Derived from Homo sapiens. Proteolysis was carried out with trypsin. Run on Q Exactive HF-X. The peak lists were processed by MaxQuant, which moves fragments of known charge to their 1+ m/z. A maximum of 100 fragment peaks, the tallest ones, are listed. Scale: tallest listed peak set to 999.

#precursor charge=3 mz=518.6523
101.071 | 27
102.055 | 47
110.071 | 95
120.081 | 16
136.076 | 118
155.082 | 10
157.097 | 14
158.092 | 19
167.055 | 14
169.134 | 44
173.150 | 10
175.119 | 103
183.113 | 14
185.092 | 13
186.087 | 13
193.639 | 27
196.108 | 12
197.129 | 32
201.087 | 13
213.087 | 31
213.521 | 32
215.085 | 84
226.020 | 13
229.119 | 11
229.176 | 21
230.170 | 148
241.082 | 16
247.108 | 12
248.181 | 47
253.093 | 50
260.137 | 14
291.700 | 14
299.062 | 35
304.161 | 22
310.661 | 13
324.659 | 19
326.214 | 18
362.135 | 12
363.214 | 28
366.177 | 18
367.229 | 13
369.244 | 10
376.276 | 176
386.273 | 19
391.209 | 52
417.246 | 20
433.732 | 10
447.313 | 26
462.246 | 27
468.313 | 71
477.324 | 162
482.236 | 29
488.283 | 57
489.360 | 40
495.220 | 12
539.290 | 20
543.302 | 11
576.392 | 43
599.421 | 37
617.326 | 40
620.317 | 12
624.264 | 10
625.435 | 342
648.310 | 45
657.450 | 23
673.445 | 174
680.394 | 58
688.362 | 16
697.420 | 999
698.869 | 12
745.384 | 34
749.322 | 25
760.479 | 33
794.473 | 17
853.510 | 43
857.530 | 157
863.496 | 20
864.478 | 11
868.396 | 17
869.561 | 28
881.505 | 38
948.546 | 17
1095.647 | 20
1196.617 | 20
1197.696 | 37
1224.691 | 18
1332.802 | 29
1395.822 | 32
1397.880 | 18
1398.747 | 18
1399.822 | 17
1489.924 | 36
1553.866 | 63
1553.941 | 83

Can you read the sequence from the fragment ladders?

Converting the precursor at m/z 518.6523 (3+) to neutral mass gives 1552.935 Da.

For the y series, read from the C-terminus and start from water plus a proton (19.018):
y1 376.276: +357.258 = K(+229.16)
y2 477.324: +101.048 = T
y3 576.392: +99.068 = V
y4 673.445: +97.053 = P
y5 760.479: +87.034 = S
y6 857.530: +97.051 = P
How far from the last y ion to MH+? 696.41 = residues left unassigned

b-ion series, N-terminus onward, starting at 1.007 (a proton):
b1 386.273: +385.266 = R with the terminal +229.16
b(n) 697.420: +311.147 = residues left unassigned
b(n) 794.473: +97.053 = P
b(n) 881.505: +87.032 = S

Result: [+229.1629]-R(311.147 Da)PSPVTK[+229.1629], incomplete where a mass is shown.

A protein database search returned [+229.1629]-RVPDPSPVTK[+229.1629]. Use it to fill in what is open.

- VPD: calculated 311.148, observed 311.147
Whole peptide: calculated 1552.934 Da, measured 1552.935.

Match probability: 99%
Peak labels:
- 697.420: b4+
- 376.276: y1+
- 673.445: y4+
- 477.324: y2+
- 857.530: y6+
- 230.170: tag ion
- 1553.941: prec+
- 468.313: b2-NH3+
- 680.394: b4-NH3+
- 169.134: internal VP-CO
- 576.392: y3+
- 853.510: a6+
- 881.505: b6+
- 760.479: y5+
- 197.129: internal VP
- 213.087: internal PD
- 193.639: b1++
- 863.496: b6-H2O+
- 386.273: b1+
- 794.473: b5+
- 157.097: internal PS-CO
- 291.700: b3++
- 185.092: internal PS
- 864.478: b6-NH3+